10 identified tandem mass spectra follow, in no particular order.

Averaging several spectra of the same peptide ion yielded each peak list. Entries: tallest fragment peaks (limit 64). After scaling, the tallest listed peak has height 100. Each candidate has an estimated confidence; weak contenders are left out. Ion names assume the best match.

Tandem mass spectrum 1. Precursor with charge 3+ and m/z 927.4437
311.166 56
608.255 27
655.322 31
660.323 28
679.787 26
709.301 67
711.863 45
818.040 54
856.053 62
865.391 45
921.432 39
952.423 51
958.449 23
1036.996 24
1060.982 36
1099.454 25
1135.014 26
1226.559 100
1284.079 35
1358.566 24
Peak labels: 311.166 b3-H2O | 608.255 y4 | 655.322 b12++ | 660.323 b6 | 679.787 y12++ | 709.301 y5 | 711.863 b13++ | 818.040 y22+++ | 856.053 y23+++ | 865.391 y7 | 921.432 precursor-H2O+++ | 952.423 y8 | 958.449 b18++ | 1060.982 y19++ | 1099.454 y9 | 1226.559 y22++ | 1358.566 y12
Possible sequences:
1) LTNPSFGDLNHLISATM[Oxidation]SGVTC[Carbamidomethyl]C[Carbamidomethyl]LR | fairly high

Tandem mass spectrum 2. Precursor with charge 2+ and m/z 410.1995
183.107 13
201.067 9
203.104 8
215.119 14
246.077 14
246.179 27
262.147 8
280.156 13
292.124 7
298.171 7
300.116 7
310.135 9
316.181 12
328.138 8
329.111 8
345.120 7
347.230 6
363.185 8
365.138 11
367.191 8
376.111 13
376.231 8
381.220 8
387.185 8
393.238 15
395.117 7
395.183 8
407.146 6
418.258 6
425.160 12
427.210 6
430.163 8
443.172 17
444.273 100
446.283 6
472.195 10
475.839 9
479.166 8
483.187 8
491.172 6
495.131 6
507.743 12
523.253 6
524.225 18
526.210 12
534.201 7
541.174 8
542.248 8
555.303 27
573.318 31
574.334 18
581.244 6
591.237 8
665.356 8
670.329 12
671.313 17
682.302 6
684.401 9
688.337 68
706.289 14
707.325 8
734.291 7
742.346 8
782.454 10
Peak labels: 246.179 y2 | 280.156 PTV-H2O internal | 298.171 PTV internal | 347.230 y3 | 376.111 b3 | 427.210 EPTV internal | 443.172 DEPT internal | 444.273 y4 | 555.303 y5-H2O | 573.318 y5 | 670.329 y6-H2O | 671.313 y6-NH3 | 688.337 y6
Possible sequences:
1) MDEPTVK | high

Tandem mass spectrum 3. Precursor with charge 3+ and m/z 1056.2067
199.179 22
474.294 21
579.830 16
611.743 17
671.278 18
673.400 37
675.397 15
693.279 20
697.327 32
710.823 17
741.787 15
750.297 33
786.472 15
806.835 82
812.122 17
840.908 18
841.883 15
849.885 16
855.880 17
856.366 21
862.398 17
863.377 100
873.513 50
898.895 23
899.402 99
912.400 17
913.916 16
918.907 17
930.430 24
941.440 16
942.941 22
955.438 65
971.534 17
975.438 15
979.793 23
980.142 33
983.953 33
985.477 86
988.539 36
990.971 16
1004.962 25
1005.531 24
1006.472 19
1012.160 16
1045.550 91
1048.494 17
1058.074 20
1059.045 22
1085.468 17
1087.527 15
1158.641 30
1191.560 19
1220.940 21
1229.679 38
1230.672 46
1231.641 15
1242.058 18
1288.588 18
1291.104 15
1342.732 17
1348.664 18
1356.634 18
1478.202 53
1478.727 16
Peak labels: 474.294 y4 | 579.830 y11++ | 673.400 y6 | 697.327 b6 | 786.472 y7 | 856.366 b14++ | 873.513 y8 | 971.534 y9-NH3 | 985.477 y26+++ | 988.539 y9 | 1004.962 b17++ | 1045.550 y10 | 1158.641 y11 | 1229.679 y12 | 1230.672 y12 isotope | 1291.104 y23-H2O++ | 1342.732 y13
Possible sequences:
1) LVPEEEDDLWHAYNLIAIGDSLQAVTVR | fairly high

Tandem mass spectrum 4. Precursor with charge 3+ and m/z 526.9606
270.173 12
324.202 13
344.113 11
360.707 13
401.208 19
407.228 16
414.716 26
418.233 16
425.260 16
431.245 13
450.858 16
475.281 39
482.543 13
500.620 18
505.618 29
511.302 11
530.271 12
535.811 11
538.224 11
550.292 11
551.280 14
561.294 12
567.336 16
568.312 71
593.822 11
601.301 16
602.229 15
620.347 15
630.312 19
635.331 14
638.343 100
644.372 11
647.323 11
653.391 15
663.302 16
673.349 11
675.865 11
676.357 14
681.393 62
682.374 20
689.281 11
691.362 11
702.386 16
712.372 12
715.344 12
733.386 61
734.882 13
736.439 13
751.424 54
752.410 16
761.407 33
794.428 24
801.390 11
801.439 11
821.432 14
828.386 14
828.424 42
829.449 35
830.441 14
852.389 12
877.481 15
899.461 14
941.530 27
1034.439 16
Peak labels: 414.716 b7++ | 475.281 y5 | 505.618 precursor-CH4SO+++ | 550.292 b5-H2O | 551.280 b5-NH3 | 568.312 b5 | 601.301 b11-NH3++ | 638.343 y6 | 644.372 y12-CH4SO++ | 653.391 a6 | 676.357 y12++ | 681.393 b6 | 733.386 y13++ | 751.424 y7 | 828.424 b7
Possible sequences:
1) LNRPSIM[Oxidation]IYGGTIK | high

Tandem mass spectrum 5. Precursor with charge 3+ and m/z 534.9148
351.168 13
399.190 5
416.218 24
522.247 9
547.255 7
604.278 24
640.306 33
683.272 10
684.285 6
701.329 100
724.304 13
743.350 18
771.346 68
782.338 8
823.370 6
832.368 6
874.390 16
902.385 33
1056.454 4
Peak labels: 351.168 y7++ | 399.190 y4-NH3 | 416.218 y4 | 547.255 y5 | 604.278 y6 | 640.306 b7 | 701.329 y7 | 743.350 a8 | 771.346 b8 | 832.368 y8 | 874.390 a9 | 902.385 b9 | 1056.454 b11
Possible sequences:
1) NRPGTGGMMPGMPGSR | fairly high

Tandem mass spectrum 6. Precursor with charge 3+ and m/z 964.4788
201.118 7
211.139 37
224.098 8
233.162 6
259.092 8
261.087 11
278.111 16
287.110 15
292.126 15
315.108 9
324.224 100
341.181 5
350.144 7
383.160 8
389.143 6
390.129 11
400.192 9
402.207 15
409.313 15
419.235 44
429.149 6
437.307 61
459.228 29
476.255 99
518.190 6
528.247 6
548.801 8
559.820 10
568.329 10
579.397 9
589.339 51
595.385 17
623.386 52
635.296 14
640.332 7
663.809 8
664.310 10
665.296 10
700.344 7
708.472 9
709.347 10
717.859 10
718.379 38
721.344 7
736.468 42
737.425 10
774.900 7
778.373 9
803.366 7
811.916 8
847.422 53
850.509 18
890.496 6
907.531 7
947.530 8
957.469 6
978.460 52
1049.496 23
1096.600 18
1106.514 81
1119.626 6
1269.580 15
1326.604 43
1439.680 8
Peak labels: 201.118 SL internal | 211.139 b2 | 259.092 EE internal | 261.087 ME internal | 278.111 GYG internal | 292.126 YGA internal | 315.108 PGC[Carbamidomethyl] internal | 324.224 b3 | 389.143 GAME internal | 390.129 MEE internal | 402.207 y3-NH3 | 409.313 a4 | 419.235 y3 | 437.307 b4 | 459.228 y4-NH3 | 476.255 y4 | 589.339 y5 | 595.385 a5 | 623.386 b5 | 635.296 y11++ | 663.809 y12++ | 664.310 y12++ isotope | 708.472 a6 | 718.379 y6 | 736.468 b6 | 847.422 y7 | 850.509 b7 | 890.496 b8-NH3 | 907.531 b8 | 947.530 b9-NH3 | 978.460 y8 | 1049.496 y9 | 1106.514 y10 | 1269.580 y11 | 1326.604 y12 | 1439.680 y13
Possible sequences:
1) PLLLWLNGGPGC[Carbamidomethyl]SSLGYGAMEELGPFR | high

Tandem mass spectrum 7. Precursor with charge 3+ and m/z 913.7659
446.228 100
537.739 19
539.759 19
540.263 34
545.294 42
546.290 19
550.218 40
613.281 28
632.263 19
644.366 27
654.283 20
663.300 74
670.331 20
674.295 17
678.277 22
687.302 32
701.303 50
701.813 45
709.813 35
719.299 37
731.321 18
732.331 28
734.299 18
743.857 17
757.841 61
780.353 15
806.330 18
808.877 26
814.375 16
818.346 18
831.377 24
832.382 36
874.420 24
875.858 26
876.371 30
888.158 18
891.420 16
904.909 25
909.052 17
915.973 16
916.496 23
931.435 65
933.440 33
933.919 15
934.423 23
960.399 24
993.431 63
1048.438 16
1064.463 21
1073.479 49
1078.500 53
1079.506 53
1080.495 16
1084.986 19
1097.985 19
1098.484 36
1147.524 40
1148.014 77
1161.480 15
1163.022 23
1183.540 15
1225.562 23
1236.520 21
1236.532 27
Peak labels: 446.228 y4 | 539.759 y10++ | 545.294 y5 | 546.290 y5 isotope | 613.281 y11++ | 644.366 y6 | 701.303 b14++ | 701.813 b14++ isotope | 757.841 b15++ | 780.353 b7 | 831.377 b16++ | 874.420 y8 | 904.909 b17++ | 931.435 y9 | 933.440 b18++ | 1048.438 b20++ | 1078.500 y10 | 1079.506 y10 isotope | 1080.495 y10 2nd isotope | 1097.985 b21++ | 1098.484 b21++ isotope | 1147.524 b22++ | 1148.014 b22++ isotope | 1225.562 y11 | 1236.532 b13-H2O
Possible sequences:
1) NVVGHC[Carbamidomethyl]LSTN[Deamidated]GGGFLFFGDDVVPSSR | fairly high
2) N[Deamidated]VVGHC[Carbamidomethyl]LSTNGGGFLFFGDDVVPSSR | very low
Positional isomers that this scan does not fully resolve.

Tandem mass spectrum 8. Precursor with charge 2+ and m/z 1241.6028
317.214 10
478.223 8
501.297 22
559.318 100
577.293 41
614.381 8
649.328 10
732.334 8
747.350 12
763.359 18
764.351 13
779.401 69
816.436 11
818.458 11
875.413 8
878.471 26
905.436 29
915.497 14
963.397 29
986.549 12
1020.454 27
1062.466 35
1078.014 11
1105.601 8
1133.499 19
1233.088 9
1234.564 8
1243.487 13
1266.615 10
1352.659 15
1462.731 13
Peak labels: 317.214 y3 | 478.223 b4 | 501.297 y5 | 577.293 b5 | 614.381 y6 | 763.359 b7 | 764.351 b7 isotope | 816.436 y8 | 905.436 b9 | 915.497 y9 | 986.549 y10 | 1020.454 b10 | 1233.088 precursor-NH3++ | 1462.731 y14
Possible sequences:
1) LSNYVADAADPYESAVN[Deamidated]SLPSAVK | fairly high

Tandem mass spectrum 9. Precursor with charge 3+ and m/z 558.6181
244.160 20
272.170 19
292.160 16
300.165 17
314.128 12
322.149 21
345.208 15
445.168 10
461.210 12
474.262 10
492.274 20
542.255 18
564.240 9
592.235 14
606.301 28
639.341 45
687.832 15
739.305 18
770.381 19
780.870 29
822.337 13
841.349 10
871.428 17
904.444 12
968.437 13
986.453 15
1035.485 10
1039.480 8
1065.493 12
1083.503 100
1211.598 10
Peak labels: 244.160 y2 | 272.170 a2 | 292.160 YK internal | 300.165 b2 | 314.128 PDT internal | 345.208 y3 | 445.168 PDTM internal | 474.262 y4-H2O | 492.274 y4 | 542.255 y9++ | 592.235 PDTMF internal | 606.301 y10++ | 639.341 y5 | 687.832 y11++ | 739.305 PDTMFF internal | 770.381 y6 | 780.870 y12++ | 871.428 y7 | 904.444 b7 | 968.437 y8-H2O | 986.453 y8 | 1035.485 b8 | 1065.493 y9-H2O | 1083.503 y9 | 1211.598 y10
Possible sequences:
1) LWYKPDTMFFTPK | high

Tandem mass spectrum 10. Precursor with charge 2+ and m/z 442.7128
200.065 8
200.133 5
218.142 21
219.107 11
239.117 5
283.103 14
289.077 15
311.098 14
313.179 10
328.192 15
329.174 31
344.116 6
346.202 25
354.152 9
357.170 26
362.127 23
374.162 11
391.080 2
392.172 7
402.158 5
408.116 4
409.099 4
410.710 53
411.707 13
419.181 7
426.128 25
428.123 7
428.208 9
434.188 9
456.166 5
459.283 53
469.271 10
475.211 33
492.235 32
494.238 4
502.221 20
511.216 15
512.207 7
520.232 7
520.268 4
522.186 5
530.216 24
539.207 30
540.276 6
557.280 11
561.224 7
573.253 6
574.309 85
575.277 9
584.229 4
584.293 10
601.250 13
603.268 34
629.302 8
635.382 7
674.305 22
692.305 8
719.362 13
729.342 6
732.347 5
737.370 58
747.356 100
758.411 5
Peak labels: 200.133 y2-H2O | 218.142 y2 | 283.103 a2 | 311.098 b2 | 313.179 IQA internal | 328.192 y3-H2O | 329.174 y3-NH3 | 346.202 y3 | 357.170 DIQ internal | 362.127 b3-CH4SO | 392.172 YDI internal | 408.116 b3-H2O | 410.710 precursor-CH4SO++ | 426.128 b3 | 428.208 DIQA internal | 434.188 precursor-NH3++ | 459.283 y4 | 475.211 b4-CH4SO | 511.216 a4 | 520.232 YDIQ internal | 539.207 b4 | 557.280 y5-NH3 | 574.309 y5 | 603.268 b5-CH4SO | 674.305 b6-CH4SO | 719.362 y6-H2O | 737.370 y6
Possible sequences:
1) M[Oxidation]YDIQAK | high

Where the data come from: The sample originates from Zea mays. MS/MS fragmentation: CID.